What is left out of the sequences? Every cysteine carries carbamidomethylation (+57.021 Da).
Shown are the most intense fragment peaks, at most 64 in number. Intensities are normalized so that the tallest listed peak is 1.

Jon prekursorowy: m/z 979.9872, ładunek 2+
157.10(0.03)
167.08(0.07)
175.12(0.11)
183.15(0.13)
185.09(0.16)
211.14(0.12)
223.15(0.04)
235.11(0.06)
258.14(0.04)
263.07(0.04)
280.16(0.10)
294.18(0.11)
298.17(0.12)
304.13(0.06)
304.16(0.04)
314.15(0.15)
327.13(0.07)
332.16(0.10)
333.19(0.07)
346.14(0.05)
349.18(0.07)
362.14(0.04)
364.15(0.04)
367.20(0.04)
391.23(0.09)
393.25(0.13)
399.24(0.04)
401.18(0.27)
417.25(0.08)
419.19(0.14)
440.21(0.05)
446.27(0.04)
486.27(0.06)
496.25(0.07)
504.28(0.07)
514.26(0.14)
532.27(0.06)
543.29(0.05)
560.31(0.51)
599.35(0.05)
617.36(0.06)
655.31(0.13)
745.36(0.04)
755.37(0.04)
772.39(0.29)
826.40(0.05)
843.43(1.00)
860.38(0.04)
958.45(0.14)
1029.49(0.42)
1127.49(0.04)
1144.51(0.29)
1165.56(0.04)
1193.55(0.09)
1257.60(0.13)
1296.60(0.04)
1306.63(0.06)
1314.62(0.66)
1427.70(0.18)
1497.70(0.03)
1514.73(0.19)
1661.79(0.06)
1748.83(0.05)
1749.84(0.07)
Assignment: LPSFSIGLDADAPDNISAR
ID confidence: secure, 99%
Modified residues: none | Formula: C85H135N23O30 | Monoisotopic mass: 1957.9745 Da | Explained intensity: 78% | Bonds covered: 15 of 18 | From protein: asparagine synthase (glutamine-hydrolyzing) (Fjoh_2252, A5FHP0) | Taxon: Flavobacterium johnsoniae
Peak annotations:
- 175.12: y1
- 333.19: y3
- 446.27: y4
- 560.31: y5
- 772.39: y7
- 843.43: y8
- 958.45: y9
- 1029.49: y10
- 1144.51: y11
- 1257.60: y12
- 1314.62: y13
- 1427.70: y14
- 1514.73: y15
- 1661.79: y16
- 1748.83: y17
- 211.14: b2
- 298.17: b3
- 532.27: b5
- 543.29: y5-NH3
- 755.37: y7-NH3
- 826.40: y8-NH3
- 1127.49: y11-NH3
- 1296.60: y13-H2O
- 1497.70: y15-NH3
- 280.16: b3-H2O
- 514.26: b5-H2O
- 183.15: a2
- 504.28: a5
- 157.10: int PS-CO
- 167.08: int PS-H2O
- 185.09: int PS
- 235.11: int SF
- 258.14: int SIG
- 314.15: int PSF-H2O
- 327.13: int PDN
- 332.16: int PSF
- 419.19: int PSFS
- 440.21: int PDNI
- 1749.84: y17 M+1

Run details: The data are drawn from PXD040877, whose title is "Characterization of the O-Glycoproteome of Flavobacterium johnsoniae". Sample: Flavobacterium johnsoniae UW101. Sample conditions: strain: UW101; material: soluble fraction; extract: SDS-PAGE gel bands, trypsin digest. Peptides were produced with trypsin as the protease. These spectra were measured on Orbitrap Fusion Lumos.